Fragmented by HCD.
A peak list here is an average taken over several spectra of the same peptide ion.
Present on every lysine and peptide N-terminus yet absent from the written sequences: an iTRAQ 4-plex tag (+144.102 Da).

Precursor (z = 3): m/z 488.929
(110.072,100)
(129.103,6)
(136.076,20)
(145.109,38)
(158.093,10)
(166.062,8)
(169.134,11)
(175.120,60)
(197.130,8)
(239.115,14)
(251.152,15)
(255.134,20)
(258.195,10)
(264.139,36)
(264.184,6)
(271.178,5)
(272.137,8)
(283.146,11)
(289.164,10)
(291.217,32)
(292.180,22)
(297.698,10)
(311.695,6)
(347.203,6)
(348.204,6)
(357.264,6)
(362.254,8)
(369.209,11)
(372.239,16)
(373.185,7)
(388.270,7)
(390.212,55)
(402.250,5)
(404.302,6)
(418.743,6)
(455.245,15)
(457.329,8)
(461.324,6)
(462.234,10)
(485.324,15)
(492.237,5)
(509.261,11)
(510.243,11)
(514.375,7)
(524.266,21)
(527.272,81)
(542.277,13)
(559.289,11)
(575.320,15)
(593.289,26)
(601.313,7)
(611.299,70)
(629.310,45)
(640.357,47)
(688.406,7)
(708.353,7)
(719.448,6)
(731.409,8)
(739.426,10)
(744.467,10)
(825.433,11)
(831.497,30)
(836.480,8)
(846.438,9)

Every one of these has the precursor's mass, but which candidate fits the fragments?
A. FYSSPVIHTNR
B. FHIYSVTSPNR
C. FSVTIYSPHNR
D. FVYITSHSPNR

A - FYSSPVIHTNR. Matching the b and y ions to the spectrum gives 14 for A, 4 for B, 3 for C and 3 for D.

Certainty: 99%
Peak identities: {"immonium H": 110.072, "immonium Y": 136.076, "tag ion": 145.109, "y1-NH3": 158.093, "int PV-CO": 169.134, "y1": 175.120, "int PV": 197.130, "int HT": 239.115, "int IH": 251.152, "y4-H2O^2": 255.134, "y4^2": 264.139, "a1": 264.184, "y2-NH3": 272.137, "y2": 289.164, "b1": 292.180, "y3-NH3": 373.185, "y3": 390.212, "y7^2": 418.743, "b2": 455.245, "y4-H2O": 509.261, "y4-NH3": 510.243, "b3-H2O": 524.266, "y4": 527.272, "b3": 542.277, "a4": 601.313, "b4-H2O": 611.299, "b4": 629.310, "y5": 640.357, "b5-H2O": 708.353, "y6": 739.426, "b6": 825.433, "y7": 836.480}